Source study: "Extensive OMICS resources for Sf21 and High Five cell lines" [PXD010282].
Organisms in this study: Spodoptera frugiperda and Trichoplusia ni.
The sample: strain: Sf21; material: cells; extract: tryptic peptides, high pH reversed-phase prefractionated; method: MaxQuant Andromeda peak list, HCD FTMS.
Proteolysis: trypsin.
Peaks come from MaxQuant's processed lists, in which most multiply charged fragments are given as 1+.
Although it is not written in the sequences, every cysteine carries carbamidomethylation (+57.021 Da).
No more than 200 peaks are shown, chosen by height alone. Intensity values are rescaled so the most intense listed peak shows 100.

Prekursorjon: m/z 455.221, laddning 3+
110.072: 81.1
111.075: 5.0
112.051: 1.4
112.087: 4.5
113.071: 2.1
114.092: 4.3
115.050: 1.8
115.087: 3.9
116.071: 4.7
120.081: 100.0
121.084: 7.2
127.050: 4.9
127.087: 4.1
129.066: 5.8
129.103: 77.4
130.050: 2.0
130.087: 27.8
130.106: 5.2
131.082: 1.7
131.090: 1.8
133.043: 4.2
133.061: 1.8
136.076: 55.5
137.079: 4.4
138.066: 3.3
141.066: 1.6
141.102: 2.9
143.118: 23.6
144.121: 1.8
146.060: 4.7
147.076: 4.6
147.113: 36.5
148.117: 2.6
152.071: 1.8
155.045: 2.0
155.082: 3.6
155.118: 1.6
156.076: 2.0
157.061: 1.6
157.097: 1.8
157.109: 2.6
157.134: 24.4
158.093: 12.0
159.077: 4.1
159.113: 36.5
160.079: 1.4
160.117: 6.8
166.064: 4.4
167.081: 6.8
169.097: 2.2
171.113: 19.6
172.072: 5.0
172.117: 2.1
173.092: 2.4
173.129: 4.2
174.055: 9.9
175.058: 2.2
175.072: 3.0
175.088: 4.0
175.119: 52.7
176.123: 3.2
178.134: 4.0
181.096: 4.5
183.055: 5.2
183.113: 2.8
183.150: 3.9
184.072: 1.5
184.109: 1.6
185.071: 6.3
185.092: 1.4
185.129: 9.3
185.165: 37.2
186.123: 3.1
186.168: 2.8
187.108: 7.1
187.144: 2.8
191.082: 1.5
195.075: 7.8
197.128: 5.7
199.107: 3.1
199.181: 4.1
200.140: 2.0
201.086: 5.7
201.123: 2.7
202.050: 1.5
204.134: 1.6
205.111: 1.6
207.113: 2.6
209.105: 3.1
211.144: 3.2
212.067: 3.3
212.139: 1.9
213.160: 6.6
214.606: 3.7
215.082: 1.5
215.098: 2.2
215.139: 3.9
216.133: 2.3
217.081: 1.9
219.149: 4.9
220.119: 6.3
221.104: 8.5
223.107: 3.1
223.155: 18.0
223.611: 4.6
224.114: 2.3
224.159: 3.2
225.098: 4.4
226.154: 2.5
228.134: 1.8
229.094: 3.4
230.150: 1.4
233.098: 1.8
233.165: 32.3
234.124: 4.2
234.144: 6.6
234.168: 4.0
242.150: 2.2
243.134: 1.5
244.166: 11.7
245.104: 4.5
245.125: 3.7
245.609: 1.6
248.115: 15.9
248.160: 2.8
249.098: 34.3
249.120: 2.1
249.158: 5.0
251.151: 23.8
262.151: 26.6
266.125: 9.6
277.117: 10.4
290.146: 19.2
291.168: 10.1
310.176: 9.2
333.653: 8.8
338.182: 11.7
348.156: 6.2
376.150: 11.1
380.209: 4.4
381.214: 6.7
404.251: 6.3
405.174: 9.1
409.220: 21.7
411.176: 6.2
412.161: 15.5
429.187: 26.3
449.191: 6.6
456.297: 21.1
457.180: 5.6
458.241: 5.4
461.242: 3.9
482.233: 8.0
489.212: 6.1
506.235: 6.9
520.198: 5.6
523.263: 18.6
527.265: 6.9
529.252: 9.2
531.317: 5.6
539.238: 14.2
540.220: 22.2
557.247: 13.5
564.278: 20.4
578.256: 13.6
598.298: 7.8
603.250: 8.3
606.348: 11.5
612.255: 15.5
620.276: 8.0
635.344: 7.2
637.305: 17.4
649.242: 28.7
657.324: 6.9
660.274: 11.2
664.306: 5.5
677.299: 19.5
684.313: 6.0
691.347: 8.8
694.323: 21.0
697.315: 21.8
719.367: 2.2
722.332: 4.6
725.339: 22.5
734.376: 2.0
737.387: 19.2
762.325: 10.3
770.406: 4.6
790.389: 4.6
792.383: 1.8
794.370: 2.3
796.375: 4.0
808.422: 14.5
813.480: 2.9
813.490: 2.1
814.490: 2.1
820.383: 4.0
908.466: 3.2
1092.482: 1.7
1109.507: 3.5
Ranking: {"QHYQLGNNFSR": "99%"}
PTMs: none
Monoisotopic mass: 1362.6429 Da
Order taken from the database: Q1-H2
Peaks accounted for: 120.08 -> imm F | 110.07 -> imm H | 136.08 -> imm Y | 175.12 -> y(1)+ | 249.10 -> b(2)-NH3+ | 262.15 -> y(2)+ | 429.19 -> b(3)+ | 540.22 -> b(4)-NH3+ | 409.22 -> y(3)+ | 694.32 -> y(6)+ | 677.30 -> y(6)-NH3+ | 523.26 -> y(4)+ | 637.31 -> y(5)+ | 248.12 -> b(2)-H2O+ | 412.16 -> b(3)-NH3+ | 539.24 -> b(4)-H2O+ | 557.25 -> b(4)+ | 158.09 -> y(1)-NH3+ | 266.13 -> b(2)+ | 529.25 -> a(4)+ | 620.28 -> y(5)-NH3+ | 121.08 -> imm F isotope | 506.24 -> y(4)-NH3+ | 411.18 -> b(3)-H2O+ | 111.08 -> imm H isotope | 790.39 -> y(7)-NH3+ | 112.09 -> imm R-NH3 | 137.08 -> imm Y isotope | 245.13 -> y(2)-NH3+ | 176.12 -> y(1)+ isotope | 157.11 -> y(1)-H2O+ | 215.10 -> b(3)++ | 249.12 -> b(2)-H2O+ isotope | 205.11 -> y(3)++